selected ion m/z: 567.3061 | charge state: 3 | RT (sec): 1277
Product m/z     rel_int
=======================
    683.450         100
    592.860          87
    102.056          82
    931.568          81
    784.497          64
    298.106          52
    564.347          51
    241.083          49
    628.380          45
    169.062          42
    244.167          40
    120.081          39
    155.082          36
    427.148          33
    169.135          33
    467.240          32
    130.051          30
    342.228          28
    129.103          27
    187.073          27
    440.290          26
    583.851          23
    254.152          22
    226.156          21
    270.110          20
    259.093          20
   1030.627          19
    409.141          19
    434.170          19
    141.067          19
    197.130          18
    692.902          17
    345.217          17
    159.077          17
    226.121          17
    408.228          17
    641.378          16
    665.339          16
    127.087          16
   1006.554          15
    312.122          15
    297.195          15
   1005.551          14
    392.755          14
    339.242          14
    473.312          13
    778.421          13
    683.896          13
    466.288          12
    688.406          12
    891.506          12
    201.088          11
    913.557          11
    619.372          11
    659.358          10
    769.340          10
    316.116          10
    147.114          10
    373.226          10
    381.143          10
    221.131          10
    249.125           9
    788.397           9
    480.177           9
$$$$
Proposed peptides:
  EGEEAGPVFTPIKTPK - very high
PTMs: none
Mass error: +8.0 ppm
Bonds covered: 13 of 15
Residues whose order the peaks leave open: E1-G2, P11-I12
Identified fragments:
147.114	y(1)
244.167	y(2)
345.217	y(3)
473.312	y(4)
683.450	y(6)
342.228	y(6)(2+)
784.497	y(7)
392.755	y(7)(2+)
931.568	y(8)
466.288	y(8)(2+)
1030.627	y(9)
564.347	y(10)(2+)
592.860	y(11)(2+)
628.380	y(12)(2+)
692.902	y(13)(2+)
187.073	b(2)
316.116	b(3)
769.340	b(8)
129.103	y(1)-H2O
226.156	y(2)-H2O
913.557	y(8)-H2O
583.851	y(11)-H2O(2+)
619.372	y(12)-H2O(2+)
683.896	y(13)-H2O(2+)
169.062	b(2)-H2O
298.106	b(3)-H2O
427.148	b(4)-H2O
102.056	a(1)
159.077	a(2)
127.087	GP-CO internal
155.082	GP internal
169.135	PV-CO internal
197.130	PV internal
201.088	EA internal
221.131	FT-CO internal
226.121	AGP internal
241.083	EE-H2O internal
249.125	FT internal
254.152	GPV internal
259.093	EE internal
339.242	PIK internal
440.290	TPIK internal
120.081	immonium F

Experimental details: The proteins had been digested by trypsin. The measurements used Orbitrap Exploris 480 as the mass spectrometer and HCD for fragmentation.